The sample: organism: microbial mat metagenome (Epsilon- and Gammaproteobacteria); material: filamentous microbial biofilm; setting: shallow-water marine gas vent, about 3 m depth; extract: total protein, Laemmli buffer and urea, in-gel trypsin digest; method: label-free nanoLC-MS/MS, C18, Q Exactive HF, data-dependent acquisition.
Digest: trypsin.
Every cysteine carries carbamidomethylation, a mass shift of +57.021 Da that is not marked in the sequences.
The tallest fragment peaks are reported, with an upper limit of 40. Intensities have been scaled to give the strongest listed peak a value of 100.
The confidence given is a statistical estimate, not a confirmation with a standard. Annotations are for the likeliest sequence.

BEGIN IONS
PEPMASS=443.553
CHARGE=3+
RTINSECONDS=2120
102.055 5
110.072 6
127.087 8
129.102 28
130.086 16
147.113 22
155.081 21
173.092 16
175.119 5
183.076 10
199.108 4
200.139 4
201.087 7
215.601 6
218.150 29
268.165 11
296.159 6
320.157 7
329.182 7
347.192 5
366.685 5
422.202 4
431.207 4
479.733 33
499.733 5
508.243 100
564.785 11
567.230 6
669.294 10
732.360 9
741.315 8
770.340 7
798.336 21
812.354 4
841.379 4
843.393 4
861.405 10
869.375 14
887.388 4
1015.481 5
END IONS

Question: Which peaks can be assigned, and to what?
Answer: 147.113 y1 +K, 218.150 y2 +A, 347.192 y3 +E, 732.360 y6 +NRD, 366.685 y6²⁺, 861.405 y7 +E, 431.207 y7²⁺, 479.733 y8²⁺ +P, 1015.481 y9 +G, 508.243 y9²⁺, 564.785 y10²⁺ +I, 201.087 b2 +EA, 129.102 y1-H2O, 130.086 y1-NH3, 200.139 y2-H2O, 329.182 y3-H2O, 843.393 y7-H2O, 422.202 y7-H2O²⁺, 499.733 y9-NH3²⁺, 183.076 b2-H2O, 296.159 b3-H2O, 102.055 a1, 173.092 a2, 127.087 internal GP-CO, 155.081 internal GP, 268.165 internal IGP, 741.315 internal PENRDE

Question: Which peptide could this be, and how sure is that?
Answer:
- EAIGPENRDEAK (confidence 99%)

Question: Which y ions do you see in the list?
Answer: y1, y2, y3, y6, y7, y8, y9 and y10.

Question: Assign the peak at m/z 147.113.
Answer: The signal at m/z 147.113 corresponds to y1, namely the last residue (K), charge 1+.

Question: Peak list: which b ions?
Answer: b2.

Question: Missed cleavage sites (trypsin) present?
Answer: Missed cleavages: 1; C-terminal to R8.